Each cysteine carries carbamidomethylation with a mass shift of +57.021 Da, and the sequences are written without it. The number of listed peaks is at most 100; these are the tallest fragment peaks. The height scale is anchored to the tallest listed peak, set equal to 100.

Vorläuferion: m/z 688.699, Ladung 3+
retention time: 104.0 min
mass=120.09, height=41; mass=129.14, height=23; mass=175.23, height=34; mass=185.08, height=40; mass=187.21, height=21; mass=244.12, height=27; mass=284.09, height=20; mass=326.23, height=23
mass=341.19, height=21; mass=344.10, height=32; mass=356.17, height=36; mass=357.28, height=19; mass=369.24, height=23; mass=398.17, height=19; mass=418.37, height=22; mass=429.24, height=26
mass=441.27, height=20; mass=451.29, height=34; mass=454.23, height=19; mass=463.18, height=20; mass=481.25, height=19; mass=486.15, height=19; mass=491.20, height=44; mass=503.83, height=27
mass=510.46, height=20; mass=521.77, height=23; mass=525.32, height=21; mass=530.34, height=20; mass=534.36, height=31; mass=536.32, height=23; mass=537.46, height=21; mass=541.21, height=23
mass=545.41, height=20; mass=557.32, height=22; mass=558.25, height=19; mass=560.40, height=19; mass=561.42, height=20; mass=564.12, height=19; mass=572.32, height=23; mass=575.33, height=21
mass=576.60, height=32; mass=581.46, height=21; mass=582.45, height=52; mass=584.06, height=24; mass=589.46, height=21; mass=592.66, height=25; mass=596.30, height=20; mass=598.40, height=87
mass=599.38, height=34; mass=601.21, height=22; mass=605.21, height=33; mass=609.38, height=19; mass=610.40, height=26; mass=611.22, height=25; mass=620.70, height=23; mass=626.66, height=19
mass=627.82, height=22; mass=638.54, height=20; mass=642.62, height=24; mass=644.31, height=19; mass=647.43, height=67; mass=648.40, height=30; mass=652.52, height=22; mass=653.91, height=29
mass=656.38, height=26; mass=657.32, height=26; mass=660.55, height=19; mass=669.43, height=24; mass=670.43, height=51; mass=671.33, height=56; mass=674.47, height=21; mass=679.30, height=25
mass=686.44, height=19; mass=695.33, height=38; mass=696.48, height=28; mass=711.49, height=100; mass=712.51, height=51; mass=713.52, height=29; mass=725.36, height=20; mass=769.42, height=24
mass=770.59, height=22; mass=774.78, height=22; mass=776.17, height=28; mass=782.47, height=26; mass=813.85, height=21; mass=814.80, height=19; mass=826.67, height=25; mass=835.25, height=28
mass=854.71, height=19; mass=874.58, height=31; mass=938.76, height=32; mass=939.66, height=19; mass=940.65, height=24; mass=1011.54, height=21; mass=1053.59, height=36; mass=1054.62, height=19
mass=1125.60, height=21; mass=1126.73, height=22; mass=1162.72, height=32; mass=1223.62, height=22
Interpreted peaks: 175.23: y1, 451.29: y3, 598.40: y4, 711.49: y5, 1053.59: y8, 656.38: b7, 940.65: b10, 1011.54: b11, 1126.73: b12, 564.12: b12^2, 938.76: y7 or y17-H2O^2, 599.38: y4 iso1, 712.51: y5 iso1, 1054.62: y8 iso1
Plausible peptides: {"LGPSSLTGLNADNILM(ox)YIR": 0.99}
PTMs: oxidation on M16
Elemental formula: C90H150N24O29S
Calculated monoisotopic mass: 2063.0721 Da
Explained intensity: 20%
Cleavages seen: 8 of 18
Protein: Ubiquitin-like domain-containing protein (TGME49_266970, S8EVY2)
Location: 153-171
Neutral mass: 2063.075 Da
Order not shown by the fragments: L1-T7, G8-N10, N13-I14, Y17-I18

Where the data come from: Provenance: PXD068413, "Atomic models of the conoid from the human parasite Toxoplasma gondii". The biological source of the sample is Toxoplasma gondii. Isolated conoid preparation run on 12% Bis-Tris SDS-PAGE, lanes cut into three sections and pooled, in-gel trypsin digestion; 2 h gradient on C18 CSH nanocolumn, Orbitrap Eclipse OT-IT-HCD. For digestion, trypsin was used. The instrument used was Orbitrap Eclipse. The fragment scans are low resolution (about ±0.5 m/z).